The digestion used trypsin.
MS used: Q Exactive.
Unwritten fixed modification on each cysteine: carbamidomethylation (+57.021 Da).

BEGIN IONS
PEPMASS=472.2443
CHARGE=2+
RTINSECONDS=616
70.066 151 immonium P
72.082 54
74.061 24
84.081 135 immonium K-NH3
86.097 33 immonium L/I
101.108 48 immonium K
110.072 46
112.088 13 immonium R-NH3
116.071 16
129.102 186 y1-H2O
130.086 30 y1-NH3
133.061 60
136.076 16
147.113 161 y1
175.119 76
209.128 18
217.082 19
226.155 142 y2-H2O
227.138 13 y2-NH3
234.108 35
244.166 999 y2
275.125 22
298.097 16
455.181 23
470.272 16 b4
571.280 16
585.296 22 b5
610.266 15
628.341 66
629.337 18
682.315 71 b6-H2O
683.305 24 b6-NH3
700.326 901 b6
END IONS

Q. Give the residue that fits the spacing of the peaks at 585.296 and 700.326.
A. Observed difference: 115.030. Matching residue: aspartate (D). Residue mass: 115.027.

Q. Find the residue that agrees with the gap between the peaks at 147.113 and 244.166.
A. The spacing of 97.053 matches proline (P), whose residue mass is 97.053.

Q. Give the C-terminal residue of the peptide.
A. K (lysine).

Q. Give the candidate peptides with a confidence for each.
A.
1. EALRDDPK | confident, 99%

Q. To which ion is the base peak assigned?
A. mz=244.166; ion=y2; description=the last 2 residues (PK), charge 1+